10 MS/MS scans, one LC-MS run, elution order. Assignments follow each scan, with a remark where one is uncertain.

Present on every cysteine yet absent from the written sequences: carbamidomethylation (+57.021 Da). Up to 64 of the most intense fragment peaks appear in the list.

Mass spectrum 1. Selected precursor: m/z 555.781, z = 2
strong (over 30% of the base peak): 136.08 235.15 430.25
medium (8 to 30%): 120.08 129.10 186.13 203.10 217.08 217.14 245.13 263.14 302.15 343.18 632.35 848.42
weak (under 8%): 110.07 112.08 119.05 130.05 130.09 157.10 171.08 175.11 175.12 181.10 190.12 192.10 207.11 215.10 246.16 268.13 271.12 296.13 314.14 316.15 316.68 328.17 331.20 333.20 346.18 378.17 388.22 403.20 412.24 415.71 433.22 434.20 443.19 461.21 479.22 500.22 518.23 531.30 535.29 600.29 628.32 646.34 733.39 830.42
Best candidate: YVDTPFGKPS
Confidence in the match: very strong, 99%
Other candidates: none
Mods: none
Elemental formula: C52H75N11O16
Calculated monoisotopic mass: 1109.5393 Da
Residues the ladder does not order: Y1-V2, P9-S10
Annotated peaks: immonium F = 120.08; immonium Y = 136.08; internal-GK = 186.13; y2 = 203.10; internal-VD = 215.10; internal-DT = 217.08; a2 = 235.15; b2-18 = 245.13; b2 = 263.14; internal-DTP-18 = 296.13; internal-PFG = 302.15; internal-DTP = 314.14; internal-VDT = 316.15; y6^2 = 316.68; internal-TPF-18 = 328.17; y3 = 331.20; internal-FGK = 333.20; internal-TPF = 346.18; b3 = 378.17; y4 = 388.22; internal-TPFG = 403.20; y8-18^2 = 415.71; internal-PFGK = 430.25; b4-18 = 461.21; b4 = 479.22; y5 = 535.29; y6 = 632.35; y7 = 733.39; y8-18 = 830.42; y8 = 848.42

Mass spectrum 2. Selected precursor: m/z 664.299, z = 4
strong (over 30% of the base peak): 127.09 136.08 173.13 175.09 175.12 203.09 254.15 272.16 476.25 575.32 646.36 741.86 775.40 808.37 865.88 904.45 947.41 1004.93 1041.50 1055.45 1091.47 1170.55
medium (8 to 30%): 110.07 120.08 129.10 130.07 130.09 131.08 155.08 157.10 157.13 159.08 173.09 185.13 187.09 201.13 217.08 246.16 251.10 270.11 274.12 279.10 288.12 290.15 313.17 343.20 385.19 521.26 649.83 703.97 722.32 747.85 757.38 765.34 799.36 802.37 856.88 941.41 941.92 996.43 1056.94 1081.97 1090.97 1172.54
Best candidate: SIAMATDYDCWK[Acetyl]EHEEAVSVDR
Confidence in the match: moderate, 70%
Other candidates: [Acetyl]-SIAMATDYDCWKEHEEAVSVDR, very weak, 30%
Annotated peaks for the first candidate: immonium H = 110.07; immonium Y = 136.08; internal-AT-18 = 155.08; internal-IA-28 = 157.13; internal-AT = 173.09; a2 = 173.13; internal-AM-28 = 175.09; y1 = 175.12; internal-IA = 185.13; b2 = 201.13; internal-AM = 203.09; internal-TD = 217.08; internal-DY-28 = 251.10; b3-18 = 254.15; internal-ATD-18 = 270.11; b3 = 272.16; internal-AMA = 274.12; internal-DY = 279.10; internal-ATD = 288.12; y2 = 290.15; b4-18 = 385.19; y4 = 476.25; y9^2 = 521.26; y5 = 575.32; y6 = 646.36; y7 = 775.40; y8 = 904.45; y9 = 1041.50; y17-18^2 = 1081.97; y17^2 = 1090.97; y17^2 iso1 = 1091.47; y10 = 1170.55

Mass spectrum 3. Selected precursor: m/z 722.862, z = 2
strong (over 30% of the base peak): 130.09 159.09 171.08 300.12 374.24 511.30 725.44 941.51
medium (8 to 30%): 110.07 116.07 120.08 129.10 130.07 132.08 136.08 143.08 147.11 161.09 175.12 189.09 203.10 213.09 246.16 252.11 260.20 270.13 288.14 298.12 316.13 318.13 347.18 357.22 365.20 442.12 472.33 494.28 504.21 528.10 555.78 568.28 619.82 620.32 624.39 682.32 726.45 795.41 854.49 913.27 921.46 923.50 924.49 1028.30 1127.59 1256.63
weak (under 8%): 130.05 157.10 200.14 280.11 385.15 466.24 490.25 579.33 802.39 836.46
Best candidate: STEWSETLHNLK
Confidence in the match: very strong, 99%
Other candidates: none
Mods: none
Elemental formula: C63H97N17O22
Calculated monoisotopic mass: 1443.6994 Da
Residues the ladder does not order: S1-T2
Annotated peaks: immonium H = 110.07; y1-18 = 129.10; y1-17 = 130.09; y1 = 147.11; immonium W = 159.09; a2 = 161.09; b2-18 = 171.08; b2 = 189.09; internal-HN = 252.11; y2 = 260.20; internal-EW-28 = 288.14; internal-EW-18 = 298.12; b3-18 = 300.12; internal-EW = 316.13; b3 = 318.13; y3-17 = 357.22; internal-LHN = 365.20; y3 = 374.24; internal-TLHN = 466.24; y4-17 = 494.28; b4 = 504.21; y4 = 511.30; y9-17^2 = 555.78; y10-18^2 = 619.82; y10-17^2 = 620.32; y5 = 624.39; y6 = 725.44; y7-18 = 836.46; y7 = 854.49; y8-18 = 923.50; y8-17 = 924.49; y8 = 941.51; y9 = 1127.59; y10 = 1256.63

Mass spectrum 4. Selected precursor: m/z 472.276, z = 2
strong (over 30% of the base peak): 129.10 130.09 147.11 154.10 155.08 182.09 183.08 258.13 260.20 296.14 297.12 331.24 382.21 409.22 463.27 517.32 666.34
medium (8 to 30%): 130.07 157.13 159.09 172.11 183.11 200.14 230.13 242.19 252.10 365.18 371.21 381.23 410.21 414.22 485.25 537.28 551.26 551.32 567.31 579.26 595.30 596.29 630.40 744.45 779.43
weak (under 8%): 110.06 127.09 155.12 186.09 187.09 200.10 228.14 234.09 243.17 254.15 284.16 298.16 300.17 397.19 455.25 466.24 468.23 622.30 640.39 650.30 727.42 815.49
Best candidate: QANIWALK
Confidence in the match: very strong, 99%
Other candidates: none
Mods: none
Elemental formula: C44H70N12O11
Calculated monoisotopic mass: 942.5287 Da
Residues the ladder does not order: none
Annotated peaks: y1-18 = 129.10; y1-17 = 130.09; y1 = 147.11; immonium W = 159.09; a2 = 172.11; b2-18 = 182.09; b2-17 = 183.08; internal-AN = 186.09; b2 = 200.10; internal-NI-28 = 200.14; internal-NI = 228.14; internal-WA-28 = 230.13; y2-18 = 242.19; y2-17 = 243.17; internal-WA = 258.13; y2 = 260.20; b3-18 = 296.14; b3-17 = 297.12; internal-IW = 300.17; y3 = 331.24; internal-IWA = 371.21; b4-18 = 409.22; b4-17 = 410.21; internal-NIW = 414.22; precursor-18^2 = 463.27; internal-ANIW = 485.25; y4 = 517.32; b5-18 = 595.30; b5-17 = 596.29; y5 = 630.40; b6-18 = 666.34; y6-17 = 727.42; y6 = 744.45; b7-18 = 779.43; y7 = 815.49

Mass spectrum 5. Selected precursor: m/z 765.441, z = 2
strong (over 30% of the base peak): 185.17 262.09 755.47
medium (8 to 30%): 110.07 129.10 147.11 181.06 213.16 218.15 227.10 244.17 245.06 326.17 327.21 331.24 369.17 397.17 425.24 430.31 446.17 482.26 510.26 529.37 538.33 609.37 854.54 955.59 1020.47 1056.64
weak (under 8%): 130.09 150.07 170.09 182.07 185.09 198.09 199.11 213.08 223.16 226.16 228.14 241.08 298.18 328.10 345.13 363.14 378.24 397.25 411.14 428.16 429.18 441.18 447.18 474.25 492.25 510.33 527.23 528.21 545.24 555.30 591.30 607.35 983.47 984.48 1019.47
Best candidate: VINM[Oxidation]TTVPEVVLAK
Confidence in the match: very strong, 99%
Other candidates: none
Mods: oxidation on M4
Elemental formula: C68H120N16O21S
Calculated monoisotopic mass: 1528.8535 Da
Residues the ladder does not order: V1-I2, P8-E9
Annotated peaks: y1-18 = 129.10; y1-17 = 130.09; y1 = 147.11; a2 = 185.17; internal-PE-28 = 199.11; b2 = 213.16; y2 = 218.15; internal-PE = 227.10; internal-IN = 228.14; internal-NM[Oxidation] = 262.09; internal-TVP = 298.18; internal-VPE = 326.17; b3 = 327.21; y3 = 331.24; internal-NM[Oxidation]T-18 = 345.13; internal-NM[Oxidation]T = 363.14; y7^2 = 378.24; internal-VPEV = 425.24; y4 = 430.31; b4 = 474.25; y5 = 529.37; internal-PEVVL = 538.33; internal-PEVVLA = 609.37; y7 = 755.47; y8 = 854.54; y9 = 955.59; b9-17 = 984.48; y10 = 1056.64

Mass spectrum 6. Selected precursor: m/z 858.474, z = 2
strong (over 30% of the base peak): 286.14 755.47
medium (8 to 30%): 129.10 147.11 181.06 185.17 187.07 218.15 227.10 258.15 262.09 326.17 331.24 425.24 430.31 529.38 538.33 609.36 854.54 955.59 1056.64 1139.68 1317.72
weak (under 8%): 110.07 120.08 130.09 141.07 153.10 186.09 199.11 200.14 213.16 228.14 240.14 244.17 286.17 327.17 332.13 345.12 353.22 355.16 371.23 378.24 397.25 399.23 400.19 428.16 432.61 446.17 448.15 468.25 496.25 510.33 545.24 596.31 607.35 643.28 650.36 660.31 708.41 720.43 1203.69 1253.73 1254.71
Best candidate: ADVINM[Oxidation]TTVPEVVLAK
Confidence in the match: very strong, 99%
Other candidates: none
Mods: oxidation on M6
Elemental formula: C75H130N18O25S
Calculated monoisotopic mass: 1714.9175 Da
Residues the ladder does not order: A1-D2, N5-M6, P10-E11
Annotated peaks: y1-18 = 129.10; y1-17 = 130.09; y1 = 147.11; internal-VI-28 = 185.17; b2 = 187.07; internal-PE-28 = 199.11; y2-18 = 200.14; internal-VI = 213.16; y2 = 218.15; internal-PE = 227.10; internal-IN = 228.14; a3 = 258.15; internal-NM[Oxidation] = 262.09; b3 = 286.14; internal-VPE = 326.17; y3 = 331.24; a4 = 371.23; b4 = 399.23; internal-VPEV = 425.24; y4 = 430.31; b5-17 = 496.25; y5 = 529.38; internal-PEVVL = 538.33; b6-64 = 596.31; internal-PEVVLA = 609.36; b6-17 = 643.28; y12-18^2 = 650.36; b6 = 660.31; y7 = 755.47; y8 = 854.54; y9 = 955.59; y10 = 1056.64; y11-64 = 1139.68; y12 = 1317.72

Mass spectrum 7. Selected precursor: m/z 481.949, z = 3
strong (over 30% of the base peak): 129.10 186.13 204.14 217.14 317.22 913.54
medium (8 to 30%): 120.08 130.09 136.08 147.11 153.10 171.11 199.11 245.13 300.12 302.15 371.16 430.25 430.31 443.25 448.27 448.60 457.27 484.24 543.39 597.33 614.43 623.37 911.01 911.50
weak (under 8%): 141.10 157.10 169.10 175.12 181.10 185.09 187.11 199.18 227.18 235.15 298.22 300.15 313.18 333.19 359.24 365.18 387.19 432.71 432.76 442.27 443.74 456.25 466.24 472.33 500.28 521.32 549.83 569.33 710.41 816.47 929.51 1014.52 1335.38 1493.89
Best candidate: TPFGKPSDALILGK
Confidence in the match: very strong, 99%
Other candidates: none
Mods: none
Elemental formula: C67H110N16O19
Calculated monoisotopic mass: 1442.8133 Da
Residues the ladder does not order: T1-P2, P6-D8
Annotated peaks: immonium F = 120.08; y1-18 = 129.10; y1-17 = 130.09; y1 = 147.11; internal-PS-28 = 157.10; a2 = 171.11; b2-18 = 181.10; internal-PS = 185.09; y2-18 = 186.13; y2-17 = 187.11; b2 = 199.11; internal-LI-28 = 199.18; y2 = 204.14; internal-PF-28 = 217.14; internal-LI = 227.18; internal-PF = 245.13; internal-ALI = 298.22; internal-PSD = 300.12; internal-DAL = 300.15; internal-PFG = 302.15; y3 = 317.22; internal-FGK = 333.19; internal-PSDA = 371.16; internal-PFGK = 430.25; y4 = 430.31; y9-18^2 = 448.27; y9^2 = 457.27; internal-PSDAL = 484.24; y10^2 = 521.32; y5 = 543.39; y11^2 = 549.83; internal-PSDALI = 597.33; y6 = 614.43; y12^2 = 623.37; y9 = 913.54; b10 = 1014.52

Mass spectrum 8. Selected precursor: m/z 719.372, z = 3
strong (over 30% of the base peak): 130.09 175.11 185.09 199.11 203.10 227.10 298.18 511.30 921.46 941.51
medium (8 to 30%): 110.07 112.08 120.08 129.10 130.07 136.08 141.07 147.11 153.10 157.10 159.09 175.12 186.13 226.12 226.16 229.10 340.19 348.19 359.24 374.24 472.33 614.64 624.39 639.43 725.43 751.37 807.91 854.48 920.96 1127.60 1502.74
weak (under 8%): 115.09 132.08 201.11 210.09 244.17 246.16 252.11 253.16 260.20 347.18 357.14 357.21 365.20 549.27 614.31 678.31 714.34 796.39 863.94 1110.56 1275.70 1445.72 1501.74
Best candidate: TTIPQ[Deamidated]IGSTEWSETLHNLK
Confidence in the match: very strong, 99%
Other candidates: none
Mods: deamidation on Q5
Elemental formula: C95H150N24O33
Calculated monoisotopic mass: 2155.0797 Da
Residues the ladder does not order: P4-Q5, G7-E10
Annotated peaks: immonium H = 110.07; y1-18 = 129.10; y1-17 = 130.09; y1 = 147.11; immonium W = 159.09; a2 = 175.11; b2-18 = 185.09; internal-PQ[Deamidated]-28 = 199.11; b2 = 203.10; internal-PQ[Deamidated] = 227.10; internal-HN = 252.11; y2 = 260.20; b3-18 = 298.18; internal-IPQ[Deamidated] = 340.19; y3-17 = 357.21; internal-LHN = 365.20; y3 = 374.24; y4 = 511.30; y16^3 = 614.31; y5 = 624.39; y12-17^2 = 714.34; y6 = 725.43; y13^2 = 751.37; y14^2 = 807.91; y7 = 854.48; y16^2 = 920.96; y16^2 iso1 = 921.46; y8 = 941.51; y9-17 = 1110.56; y9 = 1127.60; y13 = 1501.74

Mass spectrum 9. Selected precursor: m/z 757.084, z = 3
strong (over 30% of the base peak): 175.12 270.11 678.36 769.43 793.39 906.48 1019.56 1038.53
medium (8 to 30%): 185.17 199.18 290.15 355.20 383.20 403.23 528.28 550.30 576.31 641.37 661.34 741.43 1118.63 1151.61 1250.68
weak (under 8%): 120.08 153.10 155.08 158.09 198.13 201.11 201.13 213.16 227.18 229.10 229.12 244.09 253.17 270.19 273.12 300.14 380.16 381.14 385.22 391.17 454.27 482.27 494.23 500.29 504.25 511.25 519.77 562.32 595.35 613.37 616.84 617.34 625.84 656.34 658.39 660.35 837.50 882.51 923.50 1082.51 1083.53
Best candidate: LREEIQPGDIVIIDQFIDR
Confidence in the match: very strong, 99%
Other candidates: none
Mods: none
Elemental formula: C101H165N27O32
Calculated monoisotopic mass: 2268.2114 Da
Residues the ladder does not order: L1-E4, P7-G8
Annotated peaks: immonium F = 120.08; internal-PG = 155.08; y1-17 = 158.09; y1 = 175.12; internal-IV-28 = 185.17; internal-II-28 = 199.18; internal-DI-28 = 201.13; internal-IV = 213.16; internal-II = 227.18; internal-DI = 229.12; internal-DQ = 244.09; b2-17 = 253.17; internal-PGD = 270.11; y2-17 = 273.12; y2 = 290.15; internal-PGDI = 383.20; b6^2 = 385.22; internal-DQF = 391.17; y3 = 403.23; internal-PGDIV = 482.27; a4 = 500.29; internal-IDQF = 504.25; b4-17 = 511.25; b9^2 = 519.77; b4 = 528.28; y4 = 550.30; b10^2 = 576.31; internal-PGDIVI = 595.35; a5 = 613.37; b11-18^2 = 616.84; b11-17^2 = 617.34; b11^2 = 625.84; b5 = 641.37; y5-18 = 660.35; y5-17 = 661.34; y5 = 678.36; a6 = 741.43; b6 = 769.43; y6 = 793.39; y7 = 906.48; b8 = 923.50; y8 = 1019.56; b9 = 1038.53; y9 = 1118.63; b10 = 1151.61; b11 = 1250.68

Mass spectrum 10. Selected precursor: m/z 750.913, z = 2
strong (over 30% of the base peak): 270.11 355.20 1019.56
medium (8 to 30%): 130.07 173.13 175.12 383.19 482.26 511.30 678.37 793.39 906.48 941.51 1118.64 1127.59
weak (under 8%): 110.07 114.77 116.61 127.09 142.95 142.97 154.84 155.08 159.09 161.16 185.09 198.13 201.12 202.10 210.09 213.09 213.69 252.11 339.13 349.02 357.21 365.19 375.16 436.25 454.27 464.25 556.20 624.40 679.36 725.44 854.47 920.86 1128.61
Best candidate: PGDIVIIDQFIDR
Confidence in the match: very strong, 99%
Other candidates: none
Mods: none
Elemental formula: C68H109N17O21
Calculated monoisotopic mass: 1499.7984 Da
Residues the ladder does not order: P1-G2, Q9-D12
Annotated peaks: a2 = 127.09; b2 = 155.08; y1 = 175.12; b3 = 270.11; a4 = 355.20; b4 = 383.19; a5 = 454.27; b5-18 = 464.25; b5 = 482.26; y5 = 678.37; y6 = 793.39; y7 = 906.48; y8 = 1019.56; y9 = 1118.64

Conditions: In terms of species, the sample is from Homo sapiens. The fragments were produced by HCD.